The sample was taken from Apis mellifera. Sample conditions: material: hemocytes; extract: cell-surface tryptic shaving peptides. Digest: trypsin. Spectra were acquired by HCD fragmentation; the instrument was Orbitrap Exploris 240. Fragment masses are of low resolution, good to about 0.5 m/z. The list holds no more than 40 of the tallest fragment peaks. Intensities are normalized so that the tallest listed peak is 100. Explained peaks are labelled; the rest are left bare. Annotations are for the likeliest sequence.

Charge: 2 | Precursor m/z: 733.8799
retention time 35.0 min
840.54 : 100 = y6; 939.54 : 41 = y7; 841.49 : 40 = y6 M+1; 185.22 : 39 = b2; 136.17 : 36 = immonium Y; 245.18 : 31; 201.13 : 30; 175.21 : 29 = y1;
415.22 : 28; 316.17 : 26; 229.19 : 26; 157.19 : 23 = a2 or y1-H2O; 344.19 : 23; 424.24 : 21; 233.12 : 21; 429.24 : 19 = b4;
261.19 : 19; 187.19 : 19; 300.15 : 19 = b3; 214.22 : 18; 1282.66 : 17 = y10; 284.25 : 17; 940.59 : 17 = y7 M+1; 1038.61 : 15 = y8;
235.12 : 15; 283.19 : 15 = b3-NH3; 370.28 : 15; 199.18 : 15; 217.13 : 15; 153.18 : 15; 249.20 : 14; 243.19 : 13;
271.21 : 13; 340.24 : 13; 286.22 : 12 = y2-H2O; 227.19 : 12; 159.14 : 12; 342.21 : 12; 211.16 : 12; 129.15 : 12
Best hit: IADEVVPYYLER, 99%
Theoretical neutral mass: 1465.7453 Da
Matched intensity: 48%
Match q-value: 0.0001
Species: Apis mellifera
Measured neutral mass: 1465.745 Da